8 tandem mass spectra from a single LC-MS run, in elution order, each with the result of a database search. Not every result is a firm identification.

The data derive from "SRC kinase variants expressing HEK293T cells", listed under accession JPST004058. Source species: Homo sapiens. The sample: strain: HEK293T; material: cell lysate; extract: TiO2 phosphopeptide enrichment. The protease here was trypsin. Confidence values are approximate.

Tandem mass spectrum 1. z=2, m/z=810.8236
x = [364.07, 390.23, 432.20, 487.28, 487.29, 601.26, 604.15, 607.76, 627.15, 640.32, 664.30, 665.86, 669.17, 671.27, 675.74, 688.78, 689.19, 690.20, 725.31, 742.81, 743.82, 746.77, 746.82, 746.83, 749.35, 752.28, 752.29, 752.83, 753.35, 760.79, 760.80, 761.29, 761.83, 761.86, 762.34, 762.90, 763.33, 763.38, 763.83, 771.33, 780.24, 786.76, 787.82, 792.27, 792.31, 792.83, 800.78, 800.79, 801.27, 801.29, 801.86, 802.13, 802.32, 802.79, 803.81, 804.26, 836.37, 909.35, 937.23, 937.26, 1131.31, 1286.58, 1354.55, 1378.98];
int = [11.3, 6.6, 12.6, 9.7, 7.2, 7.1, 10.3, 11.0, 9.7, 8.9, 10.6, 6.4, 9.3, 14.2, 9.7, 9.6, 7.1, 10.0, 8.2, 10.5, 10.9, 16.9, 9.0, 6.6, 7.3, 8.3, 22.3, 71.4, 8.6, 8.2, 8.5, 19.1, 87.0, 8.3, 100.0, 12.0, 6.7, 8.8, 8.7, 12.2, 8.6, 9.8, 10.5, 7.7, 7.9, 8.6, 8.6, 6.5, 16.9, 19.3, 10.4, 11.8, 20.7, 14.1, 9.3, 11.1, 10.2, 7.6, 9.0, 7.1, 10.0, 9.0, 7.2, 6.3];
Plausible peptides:
  HEY(+79.97)ELNS(+79.97)TPDKK, 50%
  HEY(+79.97)ELNST(+79.97)PDKK, 35%
  another sequence or form, 15%
The site of the modification is ambiguous.
Peaks accounted for for the leading candidate: 390.23 (y3); 487.28 (y4); 688.78 (b11-H3PO4++); 752.28 (b5); 761.83 (p-H3PO4++); 762.34 (p-H3PO4++ iso1); 802.32 (p-NH3++); 1354.55 (y10)

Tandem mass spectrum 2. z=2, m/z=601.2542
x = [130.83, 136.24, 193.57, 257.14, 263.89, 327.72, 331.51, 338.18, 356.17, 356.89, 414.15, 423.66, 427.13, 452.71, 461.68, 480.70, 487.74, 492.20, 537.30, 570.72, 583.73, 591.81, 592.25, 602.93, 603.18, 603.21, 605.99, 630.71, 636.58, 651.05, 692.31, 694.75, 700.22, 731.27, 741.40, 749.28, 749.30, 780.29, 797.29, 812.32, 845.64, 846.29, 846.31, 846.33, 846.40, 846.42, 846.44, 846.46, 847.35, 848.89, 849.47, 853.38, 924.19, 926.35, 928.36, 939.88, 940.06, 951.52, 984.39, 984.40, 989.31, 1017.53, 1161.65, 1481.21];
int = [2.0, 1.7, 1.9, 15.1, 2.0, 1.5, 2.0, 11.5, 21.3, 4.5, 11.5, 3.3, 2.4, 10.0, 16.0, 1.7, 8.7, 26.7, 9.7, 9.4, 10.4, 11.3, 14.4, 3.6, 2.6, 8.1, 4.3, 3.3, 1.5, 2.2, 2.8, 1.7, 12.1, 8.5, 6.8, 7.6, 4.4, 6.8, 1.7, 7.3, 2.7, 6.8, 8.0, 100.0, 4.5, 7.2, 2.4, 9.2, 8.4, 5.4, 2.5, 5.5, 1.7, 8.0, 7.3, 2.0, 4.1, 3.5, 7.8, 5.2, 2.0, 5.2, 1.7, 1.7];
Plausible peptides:
  AFHPTY(+79.97)EEK, 85%
  another sequence or form, 15%
Cleavages seen: 5 of 8
Peaks accounted for: 356.17 (b3); 423.66 (y6++); 492.20 (y7++); 592.25 (p-H2O++); 700.22 (int. PTY(+79.97)EE); 731.27 (y5-H2O); 749.28 (y5); 797.29 (b6); 846.33 (y6); 926.35 (b7)

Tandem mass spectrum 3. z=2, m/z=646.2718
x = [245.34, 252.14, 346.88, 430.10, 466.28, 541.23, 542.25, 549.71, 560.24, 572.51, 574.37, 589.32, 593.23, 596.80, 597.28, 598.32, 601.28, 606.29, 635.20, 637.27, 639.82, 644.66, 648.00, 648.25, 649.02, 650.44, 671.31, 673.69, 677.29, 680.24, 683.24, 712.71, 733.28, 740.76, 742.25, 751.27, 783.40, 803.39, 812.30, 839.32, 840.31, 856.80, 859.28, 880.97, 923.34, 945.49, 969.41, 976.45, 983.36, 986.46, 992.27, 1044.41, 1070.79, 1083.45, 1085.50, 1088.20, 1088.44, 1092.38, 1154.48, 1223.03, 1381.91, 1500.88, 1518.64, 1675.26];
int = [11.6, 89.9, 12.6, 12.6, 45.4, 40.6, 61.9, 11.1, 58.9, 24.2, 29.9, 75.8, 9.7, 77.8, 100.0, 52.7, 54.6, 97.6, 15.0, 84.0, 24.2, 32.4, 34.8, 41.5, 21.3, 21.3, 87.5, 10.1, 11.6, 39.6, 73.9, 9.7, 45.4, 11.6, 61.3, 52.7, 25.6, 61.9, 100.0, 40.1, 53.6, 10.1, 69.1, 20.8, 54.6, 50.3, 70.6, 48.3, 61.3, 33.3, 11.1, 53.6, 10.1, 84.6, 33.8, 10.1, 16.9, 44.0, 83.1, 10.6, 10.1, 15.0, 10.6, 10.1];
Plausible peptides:
  HADY(+79.97)IASYGSK, 85%
  another sequence or form, 15%
Cleavages seen: 4 of 10
Peaks accounted for: 430.10 (int. ADY(+79.97)); 597.28 (p-H3PO4++); 637.27 (p-H2O++); 680.24 (b5); 733.28 (b6-H2O); 751.27 (b6); 983.36 (b8-H2O); 1083.45 (y9); 1154.48 (y10)

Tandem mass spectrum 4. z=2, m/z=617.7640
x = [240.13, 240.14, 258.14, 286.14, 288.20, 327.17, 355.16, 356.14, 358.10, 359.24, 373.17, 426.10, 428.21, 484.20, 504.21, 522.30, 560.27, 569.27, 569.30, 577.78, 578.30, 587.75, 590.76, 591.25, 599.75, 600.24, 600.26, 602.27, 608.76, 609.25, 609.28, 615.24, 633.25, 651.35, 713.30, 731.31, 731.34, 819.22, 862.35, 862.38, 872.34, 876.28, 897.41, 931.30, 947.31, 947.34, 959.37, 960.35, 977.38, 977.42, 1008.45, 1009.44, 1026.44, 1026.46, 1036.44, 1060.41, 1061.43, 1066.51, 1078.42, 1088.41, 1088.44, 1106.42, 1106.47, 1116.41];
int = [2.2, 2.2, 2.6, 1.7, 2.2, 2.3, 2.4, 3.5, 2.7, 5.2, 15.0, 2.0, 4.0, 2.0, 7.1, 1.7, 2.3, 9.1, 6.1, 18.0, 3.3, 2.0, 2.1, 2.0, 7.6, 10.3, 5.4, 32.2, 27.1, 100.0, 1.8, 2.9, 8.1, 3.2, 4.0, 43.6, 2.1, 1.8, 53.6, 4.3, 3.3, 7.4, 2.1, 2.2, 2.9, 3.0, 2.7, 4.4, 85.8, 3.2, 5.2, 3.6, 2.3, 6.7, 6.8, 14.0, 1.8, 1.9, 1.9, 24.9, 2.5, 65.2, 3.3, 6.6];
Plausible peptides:
  KEDMEY(+79.97)ALR, 99%
Cleavages seen: 8 of 8
Peaks accounted for: 240.13 (b2-H2O); 258.14 (b2); 288.20 (y2); 355.16 (b3-H2O); 356.14 (b3-NH3); 359.24 (y3); 373.17 (b3); 504.21 (b4); 602.27 (y4); 608.76 (p-H2O++); 609.25 (p-NH3++); 615.24 (b5-H2O); 633.25 (b5); 713.30 (y5-H2O); 731.31 (y5); 862.35 (y6); 876.28 (b6); 947.31 (b7); 959.37 (y7-H2O); 960.35 (y7-NH3); 977.38 (y7); 1060.41 (b8); 1088.41 (y8-H2O); 1106.42 (y8)

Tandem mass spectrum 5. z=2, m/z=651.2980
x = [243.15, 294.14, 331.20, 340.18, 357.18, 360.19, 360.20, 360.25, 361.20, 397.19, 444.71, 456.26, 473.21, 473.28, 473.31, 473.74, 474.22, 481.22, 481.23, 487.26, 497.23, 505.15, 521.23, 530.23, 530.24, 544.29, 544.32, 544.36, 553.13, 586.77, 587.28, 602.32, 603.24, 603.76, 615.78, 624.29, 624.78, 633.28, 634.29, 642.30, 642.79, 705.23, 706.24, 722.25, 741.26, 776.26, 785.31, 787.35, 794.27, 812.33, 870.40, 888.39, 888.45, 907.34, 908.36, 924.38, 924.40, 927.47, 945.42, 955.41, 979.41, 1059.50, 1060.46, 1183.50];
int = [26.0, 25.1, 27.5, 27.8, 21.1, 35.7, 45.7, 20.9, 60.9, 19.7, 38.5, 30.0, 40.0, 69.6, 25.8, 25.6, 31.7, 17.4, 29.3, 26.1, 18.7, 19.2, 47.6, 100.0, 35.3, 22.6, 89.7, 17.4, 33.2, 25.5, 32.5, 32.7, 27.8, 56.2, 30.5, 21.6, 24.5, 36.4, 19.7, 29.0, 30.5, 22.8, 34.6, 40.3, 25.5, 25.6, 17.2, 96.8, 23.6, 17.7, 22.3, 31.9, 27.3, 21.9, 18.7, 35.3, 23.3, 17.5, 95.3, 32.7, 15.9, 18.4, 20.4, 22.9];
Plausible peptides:
  ELNGTY(+79.97)AIAGGR, 99%
Cleavages seen: 8 of 11
Peaks accounted for: 357.18 (b3); 360.20 (y4); 444.71 (y8++); 456.26 (y5-NH3); 473.21 (y9++); 473.28 (y5); 497.23 (b5-H2O); 521.23 (y10-H2O++); 530.23 (y10++); 544.32 (y6); 586.77 (y11++); 587.28 (y11++ iso1); 602.32 (p-H3PO4++); 642.30 (p-H2O++); 642.79 (p-NH3++); 741.26 (b6-NH3); 787.35 (y7); 870.40 (y8-H2O); 888.39 (y8); 924.38 (b8-H2O); 945.42 (y9)

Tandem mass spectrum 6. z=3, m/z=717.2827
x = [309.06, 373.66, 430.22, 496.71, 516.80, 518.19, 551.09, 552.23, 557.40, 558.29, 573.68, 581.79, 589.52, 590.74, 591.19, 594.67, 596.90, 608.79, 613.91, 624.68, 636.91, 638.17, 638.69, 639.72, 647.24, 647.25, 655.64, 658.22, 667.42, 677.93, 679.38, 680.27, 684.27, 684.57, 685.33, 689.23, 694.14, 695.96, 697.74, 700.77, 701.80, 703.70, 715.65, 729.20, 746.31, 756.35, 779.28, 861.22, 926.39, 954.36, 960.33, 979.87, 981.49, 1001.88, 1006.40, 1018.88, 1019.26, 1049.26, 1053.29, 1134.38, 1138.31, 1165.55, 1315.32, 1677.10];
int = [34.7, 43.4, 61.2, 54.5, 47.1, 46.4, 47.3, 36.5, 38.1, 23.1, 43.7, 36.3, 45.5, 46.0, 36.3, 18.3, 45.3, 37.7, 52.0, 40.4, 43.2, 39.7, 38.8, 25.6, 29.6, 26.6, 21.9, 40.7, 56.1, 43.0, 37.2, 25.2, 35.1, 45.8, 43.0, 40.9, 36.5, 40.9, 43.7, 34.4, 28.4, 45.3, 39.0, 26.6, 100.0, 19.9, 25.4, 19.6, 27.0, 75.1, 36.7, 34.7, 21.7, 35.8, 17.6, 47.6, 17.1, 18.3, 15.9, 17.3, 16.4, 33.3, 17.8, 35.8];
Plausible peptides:
  LEY(+79.97)NY(+79.97)NSHNVYIM(+15.99)ADK, 85%
  another sequence or form, 15%
Cleavages seen: 5 of 15
Peaks accounted for: 591.19 (b8++); 689.23 (b10-NH3++); 697.74 (b10++); 756.35 (y6); 779.28 (b11++); 954.36 (y14++); 1018.88 (y15++)

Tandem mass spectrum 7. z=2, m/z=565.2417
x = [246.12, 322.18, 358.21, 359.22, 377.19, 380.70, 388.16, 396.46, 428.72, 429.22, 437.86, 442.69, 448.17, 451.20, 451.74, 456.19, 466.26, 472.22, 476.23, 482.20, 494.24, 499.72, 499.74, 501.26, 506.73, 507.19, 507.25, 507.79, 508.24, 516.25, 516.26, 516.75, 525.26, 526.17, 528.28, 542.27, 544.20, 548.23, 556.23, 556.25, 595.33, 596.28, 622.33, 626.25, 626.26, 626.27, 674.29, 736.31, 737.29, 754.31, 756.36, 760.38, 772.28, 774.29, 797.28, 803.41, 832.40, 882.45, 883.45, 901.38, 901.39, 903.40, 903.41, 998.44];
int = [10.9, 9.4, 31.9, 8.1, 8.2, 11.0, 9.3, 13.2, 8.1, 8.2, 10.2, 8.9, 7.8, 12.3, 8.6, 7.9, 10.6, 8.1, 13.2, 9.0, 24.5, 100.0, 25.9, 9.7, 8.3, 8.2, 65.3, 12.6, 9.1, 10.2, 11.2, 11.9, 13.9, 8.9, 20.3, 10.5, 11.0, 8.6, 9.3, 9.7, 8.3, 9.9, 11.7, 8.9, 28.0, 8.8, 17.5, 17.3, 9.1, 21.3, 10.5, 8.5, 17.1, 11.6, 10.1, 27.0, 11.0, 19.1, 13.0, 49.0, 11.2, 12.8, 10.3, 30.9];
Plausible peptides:
  MPFQTS(+79.97)PGGK, 95%
Cleavages seen: 5 of 9
Peaks accounted for: 358.21 (y4); 377.19 (int. FQT); 451.20 (y8++); 499.72 (y9++); 507.19 (y5-H2O); 516.25 (p-H3PO4++); 528.28 (y6-H3PO4); 556.23 (p-H2O++); 626.26 (y6); 674.29 (b6-H3PO4); 736.31 (y7-H2O); 737.29 (y7-NH3); 754.31 (y7); 772.28 (b6); 803.41 (y8-H3PO4); 901.38 (y8); 998.44 (y9)

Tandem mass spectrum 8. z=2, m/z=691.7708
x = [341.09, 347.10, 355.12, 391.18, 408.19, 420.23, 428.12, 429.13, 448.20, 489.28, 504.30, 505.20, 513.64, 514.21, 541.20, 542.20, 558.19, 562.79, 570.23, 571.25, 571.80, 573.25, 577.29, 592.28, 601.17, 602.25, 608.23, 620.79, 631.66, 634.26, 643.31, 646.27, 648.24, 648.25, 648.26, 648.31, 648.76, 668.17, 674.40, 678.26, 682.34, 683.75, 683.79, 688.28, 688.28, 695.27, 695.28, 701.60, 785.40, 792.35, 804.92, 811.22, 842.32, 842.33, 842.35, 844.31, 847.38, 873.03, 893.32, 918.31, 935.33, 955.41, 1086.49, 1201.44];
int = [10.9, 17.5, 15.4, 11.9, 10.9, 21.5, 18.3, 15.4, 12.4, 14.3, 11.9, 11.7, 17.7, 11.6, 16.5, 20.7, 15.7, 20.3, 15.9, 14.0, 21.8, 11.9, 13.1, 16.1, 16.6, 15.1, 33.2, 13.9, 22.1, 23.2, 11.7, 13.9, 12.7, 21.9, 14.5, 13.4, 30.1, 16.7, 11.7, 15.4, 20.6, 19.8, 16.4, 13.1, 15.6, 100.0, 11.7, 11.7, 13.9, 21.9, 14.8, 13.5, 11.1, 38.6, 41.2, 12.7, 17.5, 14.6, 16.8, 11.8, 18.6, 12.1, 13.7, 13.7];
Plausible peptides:
  SPY(+79.97)LFSC(+57.02)GEDK, 98%
Cleavages seen: 7 of 10
Peaks accounted for: 347.10 (int. C(+57.02)GE); 391.18 (y3); 428.12 (b3); 448.20 (y4); 541.20 (b4); 608.23 (y5); 648.25 (y10++); 688.28 (b5); 695.27 (y6); 842.33 (y7); 935.33 (b7)